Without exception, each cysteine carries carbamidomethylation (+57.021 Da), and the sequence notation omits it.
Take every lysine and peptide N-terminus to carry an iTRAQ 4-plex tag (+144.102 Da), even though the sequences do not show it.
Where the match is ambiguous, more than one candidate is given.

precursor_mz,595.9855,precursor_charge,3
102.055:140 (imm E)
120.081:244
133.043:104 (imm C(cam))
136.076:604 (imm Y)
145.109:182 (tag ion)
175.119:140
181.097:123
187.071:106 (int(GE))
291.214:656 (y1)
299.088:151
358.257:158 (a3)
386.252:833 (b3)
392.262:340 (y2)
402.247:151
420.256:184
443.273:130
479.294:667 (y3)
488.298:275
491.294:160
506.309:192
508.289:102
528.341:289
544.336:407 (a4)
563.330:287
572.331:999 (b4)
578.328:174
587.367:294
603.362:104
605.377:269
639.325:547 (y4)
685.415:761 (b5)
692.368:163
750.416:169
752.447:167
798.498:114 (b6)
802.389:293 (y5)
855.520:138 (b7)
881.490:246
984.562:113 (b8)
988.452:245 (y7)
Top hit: GALWILGEYCSTK
Reliability: very strong, 99%
Other possibilities: n/a
Mods: only the fixed ones
Elemental formula: C76[13C]6H128N18[15N]2O22S
Mass error: -1.6 ppm
Share of listed intensity explained: 65%
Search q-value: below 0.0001
Species: Mus musculus

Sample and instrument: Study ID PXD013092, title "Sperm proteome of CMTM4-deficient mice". Sample species: Mus musculus. Experimental condition: material: sperm; itraq mix: Cmtm4 knockout and wild type. Cleavage enzyme: trypsin. The mass spectrometer used for acquisition was Q Exactive.